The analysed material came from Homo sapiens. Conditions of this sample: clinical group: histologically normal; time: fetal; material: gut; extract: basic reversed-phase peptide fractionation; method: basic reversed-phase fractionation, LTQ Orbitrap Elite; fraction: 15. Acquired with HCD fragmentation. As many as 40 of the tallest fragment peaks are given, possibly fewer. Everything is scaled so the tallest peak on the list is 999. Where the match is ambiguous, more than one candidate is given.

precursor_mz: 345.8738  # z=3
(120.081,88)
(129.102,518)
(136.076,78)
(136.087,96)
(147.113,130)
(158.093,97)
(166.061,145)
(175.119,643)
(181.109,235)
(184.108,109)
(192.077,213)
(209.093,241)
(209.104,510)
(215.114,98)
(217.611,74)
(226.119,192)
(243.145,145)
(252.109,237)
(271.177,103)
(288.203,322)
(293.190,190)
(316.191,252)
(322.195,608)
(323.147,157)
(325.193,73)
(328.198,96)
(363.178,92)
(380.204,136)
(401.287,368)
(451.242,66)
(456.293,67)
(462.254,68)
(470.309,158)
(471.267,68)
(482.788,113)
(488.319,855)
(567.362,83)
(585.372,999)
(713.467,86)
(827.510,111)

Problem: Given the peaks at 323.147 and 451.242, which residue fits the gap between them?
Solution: Spacing 128.095 -> lysine (K), residue mass 128.095.

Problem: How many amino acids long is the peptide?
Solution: Residue count: 9.

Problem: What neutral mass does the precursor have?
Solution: The calculation (m/z − 1.00728) × 3 returns 1034.600 Da.

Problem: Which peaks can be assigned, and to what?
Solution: y1 +R (175.119), y2 +I (288.203), y3 +L (401.287), y4 +S (488.319), y5 +P (585.372), y5++ (293.190), y6 +K (713.467), y7 +N (827.510), y8++ +H (482.788), y8+++ (322.195), b2 +AH (209.104), b3 +N (323.147), b4 +K (451.242), y1-NH3 (158.093), y2-NH3 (271.177), y4-H2O (470.309), y5-H2O (567.362), b4-NH3++ (217.611), a2 (181.109), int NK (243.145), int HN (252.109), int HNK (380.204)

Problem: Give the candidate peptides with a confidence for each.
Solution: AHNKPSLIR (prob. 99%)